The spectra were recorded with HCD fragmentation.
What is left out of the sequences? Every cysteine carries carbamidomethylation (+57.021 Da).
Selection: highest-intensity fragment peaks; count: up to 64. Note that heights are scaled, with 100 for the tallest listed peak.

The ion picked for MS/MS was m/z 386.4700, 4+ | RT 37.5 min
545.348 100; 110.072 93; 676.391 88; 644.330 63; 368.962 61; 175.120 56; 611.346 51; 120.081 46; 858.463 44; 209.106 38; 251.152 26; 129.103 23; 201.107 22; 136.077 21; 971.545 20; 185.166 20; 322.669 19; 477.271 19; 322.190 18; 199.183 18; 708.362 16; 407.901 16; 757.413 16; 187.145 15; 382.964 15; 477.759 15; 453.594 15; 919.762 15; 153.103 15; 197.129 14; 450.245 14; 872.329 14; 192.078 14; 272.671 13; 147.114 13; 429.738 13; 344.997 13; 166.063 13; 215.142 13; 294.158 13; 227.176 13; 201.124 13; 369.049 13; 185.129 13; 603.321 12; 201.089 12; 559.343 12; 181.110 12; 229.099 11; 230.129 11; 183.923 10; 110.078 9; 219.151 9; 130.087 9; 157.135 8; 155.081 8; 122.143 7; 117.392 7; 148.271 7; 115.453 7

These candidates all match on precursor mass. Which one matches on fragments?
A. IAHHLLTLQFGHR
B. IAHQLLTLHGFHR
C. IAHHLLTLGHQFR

C fits best.

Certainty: 90%
Annotated peaks:
imm(H)	110.072
imm(F)	120.081
a2	157.135
y1	175.120
int AH-CO	181.110
b2	185.129
int LT-CO	187.145
int LT-H2O	197.129
int LL-CO	199.183
int AH	209.106
int LT	215.142
int LL	227.176
b4^2	230.129
int HL	251.152
y4^2	294.158
b3	322.190
y5^2	322.669
b11^3	407.901
y7^2	429.738
y3	450.245
y11^3	453.594
y12^3	477.271
y8-NH3^2	477.759
b11^2	611.346
y5	644.330
y6	757.413
y7	858.463
y8	971.545